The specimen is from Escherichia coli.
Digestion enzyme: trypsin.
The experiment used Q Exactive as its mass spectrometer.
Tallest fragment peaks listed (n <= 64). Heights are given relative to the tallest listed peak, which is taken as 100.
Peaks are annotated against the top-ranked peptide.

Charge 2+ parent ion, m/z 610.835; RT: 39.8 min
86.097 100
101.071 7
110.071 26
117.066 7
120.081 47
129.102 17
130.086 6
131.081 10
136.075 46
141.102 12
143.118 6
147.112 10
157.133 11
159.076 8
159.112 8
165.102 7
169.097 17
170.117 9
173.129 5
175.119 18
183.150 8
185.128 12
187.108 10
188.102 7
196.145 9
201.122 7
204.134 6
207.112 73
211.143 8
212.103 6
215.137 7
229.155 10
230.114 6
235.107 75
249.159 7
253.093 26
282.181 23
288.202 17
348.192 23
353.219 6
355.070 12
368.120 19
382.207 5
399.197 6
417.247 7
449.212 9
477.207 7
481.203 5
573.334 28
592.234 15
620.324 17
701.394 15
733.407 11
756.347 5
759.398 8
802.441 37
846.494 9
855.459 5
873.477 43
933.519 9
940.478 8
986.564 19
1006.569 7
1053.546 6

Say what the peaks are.
175.119 y1, 288.202 y2, 417.247 y3, 573.334 y5, 701.394 y6, 802.441 y7, 873.477 y8, 986.564 y9, 235.107 b2, 348.192 b3, 207.112 a2, 157.133 internal LA-CO, 185.128 internal LA, 212.103 internal TQ-H2O, 230.114 internal TQ, 86.097 Imm-L/I, 101.071 Imm-Q, 136.075 Imm-Y

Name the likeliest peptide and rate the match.
AYLATQGVEIR [confident]

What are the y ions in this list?
y1, y2, y3, y5, y6, y7, y8 and y9.

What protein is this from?
Imidazole glycerol phosphate synthase subunit HisF (hisF, P60665), residues 246 to 256.

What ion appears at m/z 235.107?
At m/z 235.107 the ion is b2, which denotes the first 2 residues (AY), charge 1+.

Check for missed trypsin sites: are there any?
None were missed.